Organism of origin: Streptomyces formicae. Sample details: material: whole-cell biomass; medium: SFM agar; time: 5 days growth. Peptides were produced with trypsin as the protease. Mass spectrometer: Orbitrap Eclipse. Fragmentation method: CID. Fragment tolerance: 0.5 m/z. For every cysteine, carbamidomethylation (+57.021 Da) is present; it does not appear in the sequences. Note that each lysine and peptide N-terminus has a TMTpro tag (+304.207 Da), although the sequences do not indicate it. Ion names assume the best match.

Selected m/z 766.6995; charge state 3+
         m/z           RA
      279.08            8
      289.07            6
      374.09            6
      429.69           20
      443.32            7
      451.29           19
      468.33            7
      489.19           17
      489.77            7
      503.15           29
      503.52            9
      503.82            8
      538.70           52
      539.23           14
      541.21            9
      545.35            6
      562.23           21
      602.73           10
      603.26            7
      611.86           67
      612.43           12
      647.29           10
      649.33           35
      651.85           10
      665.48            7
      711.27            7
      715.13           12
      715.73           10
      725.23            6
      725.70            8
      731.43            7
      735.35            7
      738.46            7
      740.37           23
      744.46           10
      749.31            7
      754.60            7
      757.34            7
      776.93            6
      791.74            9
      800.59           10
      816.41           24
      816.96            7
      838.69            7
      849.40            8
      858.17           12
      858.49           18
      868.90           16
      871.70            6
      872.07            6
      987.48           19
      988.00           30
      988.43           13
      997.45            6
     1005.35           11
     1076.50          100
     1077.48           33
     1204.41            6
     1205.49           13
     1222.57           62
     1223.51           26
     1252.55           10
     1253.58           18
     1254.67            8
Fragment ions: y2 +NR (289.07), y4 +CL (562.23), y5 +S (649.33), y7 +SL (849.40), y10 +PEF (1222.57), y10^2 (611.86), y11^2 +A (647.29), b3 +QYD (711.27), b4 +M(+15.99) (858.49), b4^2 (429.69), b6 +FA (1076.50), b6^2 (538.70), b8^2 +PE (651.85), b12^2 (868.90), y6-H2O (744.46), y8-H2O^2 (489.77), b5-H2O (987.48), b11-H2O^2 (816.41), b5 or b14^2 (1005.35), b6 isotope (1077.48), y10 isotope (1223.51)
Peptide: QYDM(+15.99)FAPEFSLSCLNR
Assignment confidence: 0.99
Error: -0.6 ppm; Matched intensity: 56%; From protein: Desferrioxamine E biosynthesis protein DesD, Siderophore synthetase superfamily, group C, Siderophore synthetase component, ligase (KY5_2924, A0A291Q8I5); Position in protein: 543-558; Species: Streptomyces formicae; Precursor neutral mass: 2297.077 Da; Residues whose order the peaks leave open: Q1-D3, P7-E8, S10-L11, C13-L14, N15-R16